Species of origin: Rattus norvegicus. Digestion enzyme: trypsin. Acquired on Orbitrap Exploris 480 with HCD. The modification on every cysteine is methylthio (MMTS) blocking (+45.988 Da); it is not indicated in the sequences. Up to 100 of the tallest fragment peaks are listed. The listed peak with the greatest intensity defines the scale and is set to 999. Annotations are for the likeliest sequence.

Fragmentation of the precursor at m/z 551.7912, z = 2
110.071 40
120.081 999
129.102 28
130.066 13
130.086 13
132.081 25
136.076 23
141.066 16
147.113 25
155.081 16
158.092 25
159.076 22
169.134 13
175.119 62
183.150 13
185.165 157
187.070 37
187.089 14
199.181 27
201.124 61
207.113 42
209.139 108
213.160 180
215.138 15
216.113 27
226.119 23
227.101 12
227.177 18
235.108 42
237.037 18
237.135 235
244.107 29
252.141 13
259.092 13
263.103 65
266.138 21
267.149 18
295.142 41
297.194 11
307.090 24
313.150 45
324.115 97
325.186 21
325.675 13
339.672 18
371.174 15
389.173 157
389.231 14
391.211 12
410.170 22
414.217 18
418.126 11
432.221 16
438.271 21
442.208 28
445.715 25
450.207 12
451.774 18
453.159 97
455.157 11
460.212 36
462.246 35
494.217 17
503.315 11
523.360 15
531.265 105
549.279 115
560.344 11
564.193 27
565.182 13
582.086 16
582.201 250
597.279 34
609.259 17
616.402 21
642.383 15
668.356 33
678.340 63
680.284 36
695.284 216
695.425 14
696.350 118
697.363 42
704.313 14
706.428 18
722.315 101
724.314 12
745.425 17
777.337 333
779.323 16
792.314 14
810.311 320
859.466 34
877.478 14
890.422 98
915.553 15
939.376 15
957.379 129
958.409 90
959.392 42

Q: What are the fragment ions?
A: [(175.119, "y1"), (324.115, "y2"), (680.284, "y5"), (777.337, "y6"), (389.173, "y6^2+"), (890.422, "y7"), (445.715, "y7^2+"), (213.160, "b2"), (158.092, "y1-NH3"), (307.090, "y2-NH3"), (185.165, "a2")]

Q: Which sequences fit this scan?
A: LVLPELNCR [fairly high]
Probable second peptide in the scan: HVPGASFFDIEECR (3+, m/z 551.58): b2 237.135, b4 391.211, y3 453.159, b5 462.246, b6 549.279, y4 582.201, y5 695.284, b7 696.350, y6 810.311, y7 957.379